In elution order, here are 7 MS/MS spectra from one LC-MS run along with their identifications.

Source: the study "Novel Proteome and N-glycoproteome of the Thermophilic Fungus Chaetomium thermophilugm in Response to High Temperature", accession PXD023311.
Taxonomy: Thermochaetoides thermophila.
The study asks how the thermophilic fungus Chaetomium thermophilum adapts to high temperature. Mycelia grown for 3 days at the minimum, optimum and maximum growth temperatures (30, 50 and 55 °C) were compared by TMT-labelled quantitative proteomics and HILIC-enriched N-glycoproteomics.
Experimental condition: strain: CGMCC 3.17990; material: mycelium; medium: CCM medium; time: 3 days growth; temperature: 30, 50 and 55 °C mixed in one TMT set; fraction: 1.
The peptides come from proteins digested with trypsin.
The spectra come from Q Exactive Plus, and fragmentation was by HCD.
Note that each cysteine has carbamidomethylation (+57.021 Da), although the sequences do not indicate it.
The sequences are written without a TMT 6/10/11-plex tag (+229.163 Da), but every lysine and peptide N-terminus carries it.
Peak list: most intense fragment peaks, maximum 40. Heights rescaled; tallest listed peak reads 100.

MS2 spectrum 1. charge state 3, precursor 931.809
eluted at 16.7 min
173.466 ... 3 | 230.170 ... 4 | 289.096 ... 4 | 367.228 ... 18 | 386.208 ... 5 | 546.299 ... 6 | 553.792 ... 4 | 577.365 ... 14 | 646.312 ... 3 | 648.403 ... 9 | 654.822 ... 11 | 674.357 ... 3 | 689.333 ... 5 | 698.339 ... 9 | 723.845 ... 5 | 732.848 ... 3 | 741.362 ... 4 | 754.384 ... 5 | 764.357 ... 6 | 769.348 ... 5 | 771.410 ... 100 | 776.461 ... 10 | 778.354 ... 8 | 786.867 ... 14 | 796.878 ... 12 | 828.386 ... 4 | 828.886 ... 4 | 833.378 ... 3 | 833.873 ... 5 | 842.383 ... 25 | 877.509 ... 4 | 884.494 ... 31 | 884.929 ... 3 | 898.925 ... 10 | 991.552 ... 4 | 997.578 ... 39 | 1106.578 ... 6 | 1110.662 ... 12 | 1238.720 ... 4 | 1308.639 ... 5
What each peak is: y5 546.299 | y6 674.357 | y7 771.410 | y7++ 386.208 | y8 884.494 | y9 997.578 | y10 1110.662 | y11 1238.720 | b1 367.228 | b3 577.365 | b4 648.403 | b5 776.461 | b6 877.509 | b7 991.552 | b8 1106.578 | b8++ 553.792 | b10 1308.639 | b10++ 654.822 | b11++ 698.339 | b12++ 778.354 | b13++ 842.383 | b14++ 898.925 | y7-NH3 754.384 | b10-NH3++ 646.312 | b11-H2O++ 689.333 | b12-H2O++ 769.348 | b13-H2O++ 833.378 | b13-NH3++ 833.873 | CQ internal 289.096 | whole tag 230.170
ID: HPIAQTNDSDSCQIIIPQSQVGR (secure)
Chemical formula: C114[13C]4H194N35[15N]O40S; Calculated mass: 2792.4078 Da; Protein match: Rab GDP dissociation inhibitor (CTHT_0029670, G0S8F2); Location: 326-348

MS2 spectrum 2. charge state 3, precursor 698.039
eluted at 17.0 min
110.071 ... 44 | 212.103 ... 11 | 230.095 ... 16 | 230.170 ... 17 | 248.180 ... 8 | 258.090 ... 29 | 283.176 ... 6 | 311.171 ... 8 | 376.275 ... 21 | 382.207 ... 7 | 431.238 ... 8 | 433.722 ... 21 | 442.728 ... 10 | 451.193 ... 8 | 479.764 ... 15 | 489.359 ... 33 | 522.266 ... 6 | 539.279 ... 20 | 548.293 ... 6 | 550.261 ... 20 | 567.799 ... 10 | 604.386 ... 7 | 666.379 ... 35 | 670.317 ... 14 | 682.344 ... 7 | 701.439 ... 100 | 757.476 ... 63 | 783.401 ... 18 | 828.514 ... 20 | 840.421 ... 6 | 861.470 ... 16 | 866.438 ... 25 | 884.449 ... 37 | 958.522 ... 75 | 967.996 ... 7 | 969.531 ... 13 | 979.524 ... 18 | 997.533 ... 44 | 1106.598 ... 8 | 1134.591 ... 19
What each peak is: y1 376.275 | y2 489.359 | y3 604.386 | y4 701.439 | y5 861.470 | y5++ 431.238 | y6 958.522 | y6++ 479.764 | y7++ 548.293 | b3 539.279 | b4 670.317 | b5 783.401 | b6 884.449 | b6++ 442.728 | b7 997.533 | b8 1134.591 | b8++ 567.799 | b6-H2O 866.438 | b6-H2O++ 433.722 | b7-H2O 979.524 | a7 969.531 | a8 1106.598 | PC-CO internal 230.095 | PC internal 258.090 | H immonium 110.071 | whole tag 230.170
ID: HGDMITIHPCPDIK (secure)
Chemical formula: C86[13C]8H152N22[15N]2O25S2; Calculated mass: 2091.1011 Da; Protein match: Putative cell division control protein (CTHT_0027280, G0S6Y2); Location: 112-125

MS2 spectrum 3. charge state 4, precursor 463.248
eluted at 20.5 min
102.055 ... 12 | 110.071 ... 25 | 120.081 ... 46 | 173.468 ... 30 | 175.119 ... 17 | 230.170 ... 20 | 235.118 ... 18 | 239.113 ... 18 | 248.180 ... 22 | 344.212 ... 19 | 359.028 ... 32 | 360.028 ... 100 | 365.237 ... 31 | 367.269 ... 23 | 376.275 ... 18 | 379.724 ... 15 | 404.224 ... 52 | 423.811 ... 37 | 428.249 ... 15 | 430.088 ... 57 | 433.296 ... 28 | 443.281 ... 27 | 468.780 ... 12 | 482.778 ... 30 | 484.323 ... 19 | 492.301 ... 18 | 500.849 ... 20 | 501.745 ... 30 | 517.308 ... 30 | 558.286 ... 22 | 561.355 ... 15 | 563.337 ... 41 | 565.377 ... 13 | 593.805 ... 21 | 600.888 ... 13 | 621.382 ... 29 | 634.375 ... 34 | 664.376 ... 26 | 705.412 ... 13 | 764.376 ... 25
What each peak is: y1 175.119 | y3 404.224 | y4 517.308 | y5 664.376 | b8++ 501.745 | b9++ 558.286 | b10++ 593.805 | H immonium 110.071 | F immonium 120.081 | whole tag 230.170
ID: THGFSGADLAFITQR (probable)
Chemical formula: C80[13C]4H129N22[15N]O24; Calculated mass: 1848.9685 Da; Protein match: Putative cell division control protein (CTHT_0027280, G0S6Y2); Location: 696-710

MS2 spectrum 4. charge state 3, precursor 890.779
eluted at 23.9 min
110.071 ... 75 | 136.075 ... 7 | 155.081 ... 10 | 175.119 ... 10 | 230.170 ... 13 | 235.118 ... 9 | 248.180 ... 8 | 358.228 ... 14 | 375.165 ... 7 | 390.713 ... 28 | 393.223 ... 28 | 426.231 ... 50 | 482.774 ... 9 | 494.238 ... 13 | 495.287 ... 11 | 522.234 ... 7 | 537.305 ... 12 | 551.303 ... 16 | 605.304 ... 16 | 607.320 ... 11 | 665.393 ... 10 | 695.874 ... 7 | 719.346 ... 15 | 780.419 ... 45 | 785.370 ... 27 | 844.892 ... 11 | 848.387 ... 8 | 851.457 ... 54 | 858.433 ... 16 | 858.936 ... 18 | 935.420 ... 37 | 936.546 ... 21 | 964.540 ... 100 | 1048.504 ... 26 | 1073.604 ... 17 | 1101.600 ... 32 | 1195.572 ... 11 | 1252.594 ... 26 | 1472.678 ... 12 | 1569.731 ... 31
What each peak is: y1 175.119 | y3 393.223 | y5 605.304 | y6 719.346 | y7 848.387 | y8 935.420 | y9 1048.504 | y10 1195.572 | y11 1252.594 | y13 1472.678 | y14 1569.731 | y14++ 785.370 | b1 358.228 | b2 495.287 | b4 665.393 | b5 780.419 | b5++ 390.713 | b6 851.457 | b6++ 426.231 | b7 964.540 | b7++ 482.774 | b8 1101.600 | b8++ 551.303 | y15-H2O++ 844.892 | a7 936.546 | a8 1073.604 | PG internal 155.081 | HP internal 235.118 | PGYG internal 375.165 | PGYGF internal 522.234 | H immonium 110.071 | Y immonium 136.075 | whole tag 230.170
ID: QHGIDALHPGYGFLSENPDFAR (secure)
Chemical formula: C118[13C]4H177N32[15N]O35; Calculated mass: 2669.3189 Da; Protein match: Acetyl-CoA hydrolase (CTHT_0015140, G0S1X1); Location: 762-783

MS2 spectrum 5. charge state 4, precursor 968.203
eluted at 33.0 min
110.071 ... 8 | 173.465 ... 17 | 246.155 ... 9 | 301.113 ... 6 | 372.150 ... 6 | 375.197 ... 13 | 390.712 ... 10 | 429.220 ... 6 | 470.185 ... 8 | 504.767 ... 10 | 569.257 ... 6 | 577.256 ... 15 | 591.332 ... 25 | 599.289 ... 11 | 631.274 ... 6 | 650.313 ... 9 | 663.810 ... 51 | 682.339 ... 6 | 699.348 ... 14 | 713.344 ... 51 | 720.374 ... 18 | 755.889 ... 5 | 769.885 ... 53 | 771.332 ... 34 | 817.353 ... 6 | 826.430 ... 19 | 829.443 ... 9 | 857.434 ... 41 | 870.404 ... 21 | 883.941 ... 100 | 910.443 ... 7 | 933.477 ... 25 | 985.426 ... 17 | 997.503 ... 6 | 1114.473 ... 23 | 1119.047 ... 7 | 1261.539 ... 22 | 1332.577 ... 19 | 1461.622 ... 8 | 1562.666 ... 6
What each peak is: y2 246.155 | y3 375.197 | y5 577.256 | y7 771.332 | y8 870.404 | y9 985.426 | y10 1114.473 | y11 1261.539 | y11++ 631.274 | y12 1332.577 | y13 1461.622 | y14 1562.666 | y15++ 817.353 | b3 591.332 | b4 720.374 | b5 857.434 | b5++ 429.220 | b9++ 599.289 | b10++ 663.810 | b11++ 713.344 | b12++ 769.885 | b13++ 826.430 | b14++ 883.941 | b15++ 933.477 | b17++ 997.503 | b19++ 1119.047 | a5 829.443 | GQD internal 301.113 | AGQD internal 372.150 | PGGEE internal 470.185 | PGGEEV internal 569.257 | H immonium 110.071
ID: FVDEHPGGEEVLLDVAGQDATEAFEDVGHSDEAR (secure)
Chemical formula: C163[13C]4H250N43[15N]O62; Calculated mass: 3868.7867 Da; Protein match: Putative membrane bound hemoprotein (CTHT_0041440, G0SA93); Location: 33-66

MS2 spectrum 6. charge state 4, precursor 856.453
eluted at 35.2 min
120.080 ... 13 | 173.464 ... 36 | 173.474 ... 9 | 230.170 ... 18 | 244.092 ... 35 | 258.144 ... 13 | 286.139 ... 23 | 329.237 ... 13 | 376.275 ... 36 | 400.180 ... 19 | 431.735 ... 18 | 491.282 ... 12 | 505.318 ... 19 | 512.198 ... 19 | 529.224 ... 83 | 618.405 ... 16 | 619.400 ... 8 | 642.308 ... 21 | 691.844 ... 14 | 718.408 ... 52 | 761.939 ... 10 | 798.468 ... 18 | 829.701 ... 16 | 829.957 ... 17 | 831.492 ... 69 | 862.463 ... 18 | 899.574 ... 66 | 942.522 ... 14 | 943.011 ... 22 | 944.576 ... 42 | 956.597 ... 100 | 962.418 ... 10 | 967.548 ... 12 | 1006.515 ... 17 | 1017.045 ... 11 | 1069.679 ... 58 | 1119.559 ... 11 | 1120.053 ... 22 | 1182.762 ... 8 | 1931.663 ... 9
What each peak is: y1 376.275 | y5 862.463 | y5++ 431.735 | y7 1006.515 | b2 491.282 | b4 718.408 | b5 831.492 | b6 944.576 | y5-CH4SO 798.468 | y7-CH4SO 942.522 | LGS internal 258.144 | F immonium 120.080 | whole tag 230.170
ID: NFINLIPSENFTSQAVLDALGSPM(ox)QNK (probable)
Chemical formula: C146[13C]8H246N36[15N]2O47S; Calculated mass: 3421.7957 Da; Protein match: Serine hydroxymethyltransferase (CTHT_0047070, G0S9T2); Location: 78-104

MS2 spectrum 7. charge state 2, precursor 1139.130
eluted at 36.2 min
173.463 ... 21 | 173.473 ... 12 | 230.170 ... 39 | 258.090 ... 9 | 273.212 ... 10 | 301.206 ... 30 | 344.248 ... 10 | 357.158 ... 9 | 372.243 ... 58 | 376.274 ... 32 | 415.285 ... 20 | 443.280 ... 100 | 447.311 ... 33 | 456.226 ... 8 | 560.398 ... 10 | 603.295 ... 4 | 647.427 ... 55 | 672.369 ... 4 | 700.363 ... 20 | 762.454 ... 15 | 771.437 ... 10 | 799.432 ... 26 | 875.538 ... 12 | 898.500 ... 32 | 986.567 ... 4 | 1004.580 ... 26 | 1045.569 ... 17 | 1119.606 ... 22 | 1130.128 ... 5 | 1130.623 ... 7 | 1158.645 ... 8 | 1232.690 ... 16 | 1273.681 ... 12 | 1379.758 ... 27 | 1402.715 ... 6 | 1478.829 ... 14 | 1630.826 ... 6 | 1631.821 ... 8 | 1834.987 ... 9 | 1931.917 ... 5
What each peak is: y1 376.274 | y2 447.311 | y3 560.398 | y4 647.427 | y5 762.454 | y6 875.538 | y7 1004.580 | y8 1119.606 | y9 1232.690 | y10 1379.758 | y11 1478.829 | y14 1834.987 | b1 301.206 | b2 372.243 | b3 443.280 | b5 700.363 | b6 799.432 | b7 898.500 | b8 1045.569 | b9 1158.645 | b10 1273.681 | b11 1402.715 | b13 1630.826 | y7-H2O 986.567 | a1 273.212 | a2 344.248 | a3 415.285 | a5 672.369 | a6 771.437 | precursor-H2O++ 1130.128 | precursor-NH3++ 1130.623 | PC internal 258.090 | PCV internal 357.158 | PCVV internal 456.226 | PCVVF internal 603.295 | whole tag 230.170 | b13 iso1 1631.821
ID: AAAPCVVFLDELDSIAK (secure)
Chemical formula: C97[13C]8H171N21[15N]2O30S; Calculated mass: 2276.2492 Da; Protein match: Putative cell division control protein (CTHT_0027280, G0S6Y2); Location: 585-601